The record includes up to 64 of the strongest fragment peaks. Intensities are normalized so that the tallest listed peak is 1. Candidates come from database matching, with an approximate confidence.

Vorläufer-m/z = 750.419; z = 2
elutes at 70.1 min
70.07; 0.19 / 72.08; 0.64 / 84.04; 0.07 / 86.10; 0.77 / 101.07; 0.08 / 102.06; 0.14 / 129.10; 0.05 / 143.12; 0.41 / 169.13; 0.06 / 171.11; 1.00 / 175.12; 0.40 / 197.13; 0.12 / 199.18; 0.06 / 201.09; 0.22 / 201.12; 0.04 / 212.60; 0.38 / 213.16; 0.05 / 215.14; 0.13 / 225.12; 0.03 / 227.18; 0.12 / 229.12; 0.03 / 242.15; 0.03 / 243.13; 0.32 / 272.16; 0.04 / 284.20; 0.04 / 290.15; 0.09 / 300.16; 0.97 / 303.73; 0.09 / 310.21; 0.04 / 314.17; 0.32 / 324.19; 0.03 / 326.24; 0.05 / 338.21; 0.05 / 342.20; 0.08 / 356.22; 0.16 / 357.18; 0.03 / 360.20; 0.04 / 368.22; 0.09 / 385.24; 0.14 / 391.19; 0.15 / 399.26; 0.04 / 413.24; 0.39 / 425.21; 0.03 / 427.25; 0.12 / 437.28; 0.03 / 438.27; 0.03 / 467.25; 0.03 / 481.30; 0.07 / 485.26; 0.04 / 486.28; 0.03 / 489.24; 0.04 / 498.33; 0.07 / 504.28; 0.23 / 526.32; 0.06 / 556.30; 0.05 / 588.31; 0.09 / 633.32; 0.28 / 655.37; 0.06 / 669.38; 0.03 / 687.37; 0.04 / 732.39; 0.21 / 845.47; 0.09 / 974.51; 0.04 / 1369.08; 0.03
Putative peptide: VAELLELVELTDR
Probability correct: 0.99
Modifications: none | Formula: C66H114N16O23 | Monoisotopic mass: 1498.8243 Da | Bond coverage: 11 of 12 | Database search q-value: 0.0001 | Measured neutral mass: 1498.823 Da | Order taken from the database: V1-A2
Identified fragments: imm V = 72.08 | imm E-H2O = 84.04 | imm L/I = 86.10 | imm E = 102.06 | a2 = 143.12 | b2 = 171.11 | y1 = 175.12 | internal LT-H2O = 197.13 | internal LL-CO = 199.18 | internal AE = 201.09 | internal VE-CO = 201.12 | internal LV = 213.16 | internal LT = 215.14 | internal EL-H2O = 225.12 | internal LL = 227.18 | internal VE = 229.12 | internal EL = 243.13 | a3 = 272.16 | y2 = 290.15 | b3 = 300.16 | internal AEL = 314.17 | internal ELV-H2O = 324.19 | internal ELL-H2O = 338.21 | internal ELV = 342.20 | internal ELL = 356.22 | a4 = 385.24 | y3 = 391.19 | b4 = 413.24 | internal AELL = 427.25 | internal ELLE = 485.26 | a5 = 498.33 | y4 = 504.28 | b5 = 526.32 | y5 = 633.32 | b6 = 655.37 | y6 = 732.39 | y7 = 845.47 | y8 = 974.51

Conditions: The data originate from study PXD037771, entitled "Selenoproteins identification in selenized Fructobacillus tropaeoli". The specimen is from Fructobacillus tropaeoli. Experimental condition: strain: CRL 2034; material: cell-free extract; medium: MRSf; time: 24 h growth; extract: size-exclusion chromatography selenium peak fraction, trypsin digest. Proteins were digested with trypsin. MS instrument: Q Exactive HF | fragmentation: HCD.